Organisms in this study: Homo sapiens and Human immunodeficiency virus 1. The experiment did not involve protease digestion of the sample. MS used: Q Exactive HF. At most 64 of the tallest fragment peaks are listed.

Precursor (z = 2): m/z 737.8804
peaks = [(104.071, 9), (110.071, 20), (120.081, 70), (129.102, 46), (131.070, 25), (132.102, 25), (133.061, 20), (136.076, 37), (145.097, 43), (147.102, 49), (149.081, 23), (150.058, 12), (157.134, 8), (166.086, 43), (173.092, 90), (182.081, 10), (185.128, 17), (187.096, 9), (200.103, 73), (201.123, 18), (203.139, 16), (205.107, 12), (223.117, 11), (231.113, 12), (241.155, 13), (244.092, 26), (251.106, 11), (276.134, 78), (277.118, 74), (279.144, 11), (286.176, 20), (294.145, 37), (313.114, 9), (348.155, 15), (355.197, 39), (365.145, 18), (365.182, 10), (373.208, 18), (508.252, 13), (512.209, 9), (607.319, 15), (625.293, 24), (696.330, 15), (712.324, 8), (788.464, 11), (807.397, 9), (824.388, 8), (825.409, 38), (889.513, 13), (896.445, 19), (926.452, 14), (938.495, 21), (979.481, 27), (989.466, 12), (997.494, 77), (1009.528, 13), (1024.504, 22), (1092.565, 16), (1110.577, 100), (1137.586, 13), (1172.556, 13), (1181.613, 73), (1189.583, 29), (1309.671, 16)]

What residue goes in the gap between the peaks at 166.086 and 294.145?
Peak-to-peak difference 128.059; matches glutamine (Q), residue mass 128.059.

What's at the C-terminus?
Phenylalanine (F).

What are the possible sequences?
TAISISDHTALAQF, firm, 99%

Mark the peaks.
  1110.58 b11
  173.09 b2
  276.13 y2-H2O
  997.49 b10
  277.12 y2-NH3
  200.10 int AQ
  1181.61 b12
  120.08 F immonium
  145.10 a2
  166.09 y1
  355.20 b4-H2O
  825.41 b8
  294.15 y2
  1189.58 y11
  979.48 b10-H2O
  110.07 H immonium
  286.18 b3
  373.21 b4
  201.12 int IS
  185.13 int AI
  1092.57 b11-H2O
  1309.67 b13
  348.16 y3-NH3
  926.45 b9
  1172.56 y11-NH3
  989.47 y9
  365.18 y3
  807.40 b8-H2O
  157.13 int AI-CO

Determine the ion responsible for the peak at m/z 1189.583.
m/z 1189.583: y11, the last 11 residues (SISDHTALAQF), charge 1+.